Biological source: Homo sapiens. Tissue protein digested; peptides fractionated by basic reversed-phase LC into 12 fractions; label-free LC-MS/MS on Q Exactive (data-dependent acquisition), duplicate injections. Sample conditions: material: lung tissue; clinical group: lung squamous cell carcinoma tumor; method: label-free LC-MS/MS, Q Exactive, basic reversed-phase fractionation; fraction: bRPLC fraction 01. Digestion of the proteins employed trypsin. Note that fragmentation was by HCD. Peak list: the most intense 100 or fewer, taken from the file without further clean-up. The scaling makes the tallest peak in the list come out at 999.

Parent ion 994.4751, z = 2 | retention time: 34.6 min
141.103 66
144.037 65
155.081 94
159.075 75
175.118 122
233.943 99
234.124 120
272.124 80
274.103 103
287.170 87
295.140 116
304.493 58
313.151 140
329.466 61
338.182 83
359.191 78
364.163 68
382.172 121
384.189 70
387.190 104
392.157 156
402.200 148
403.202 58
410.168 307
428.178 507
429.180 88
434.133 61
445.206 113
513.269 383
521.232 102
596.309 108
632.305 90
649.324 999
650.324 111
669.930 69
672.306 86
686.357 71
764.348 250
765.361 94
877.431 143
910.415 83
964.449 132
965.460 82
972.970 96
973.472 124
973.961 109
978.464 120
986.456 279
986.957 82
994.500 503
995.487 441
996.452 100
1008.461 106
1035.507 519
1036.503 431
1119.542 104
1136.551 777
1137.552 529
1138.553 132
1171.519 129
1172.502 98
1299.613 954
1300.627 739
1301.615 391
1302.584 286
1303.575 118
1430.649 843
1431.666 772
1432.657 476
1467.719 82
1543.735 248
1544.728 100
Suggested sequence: [+43.0058]-KGTDIMYTGTLDC[+57.0215]WRK
Probability: 99%
Could also be: none close
Modifications: carbamylation on the N-terminus and carbamidomethylation on C13 | Chemical formula: C85H134N24O27S2 | Monoisotopic mass: 1986.9292 Da | Mass error: +3.3 ppm | Cleavages seen: 8 of 15 | Precursor neutral mass: 1986.936 Da
Marked peaks:
ion	m/z
y4+	649.324
y5+	764.348
y6+	877.431
y8+	1035.507
y9+	1136.551
y10+	1299.613
y11+	1430.649
y12+	1543.735
b4+	445.206
y4-NH3+	632.305
b3-NH3+	313.151
b4-NH3+	428.178
b6-NH3+	672.306
internal GT	159.075
internal GTD	274.103
internal GTDI	387.190
b4-NH3+ iso1	429.180
y4+ iso1	650.324
y8+ iso1	1036.503
y9+ iso1	1137.552
y9+ iso2	1138.553
y10+ iso1	1300.627
y12+ iso1	1544.728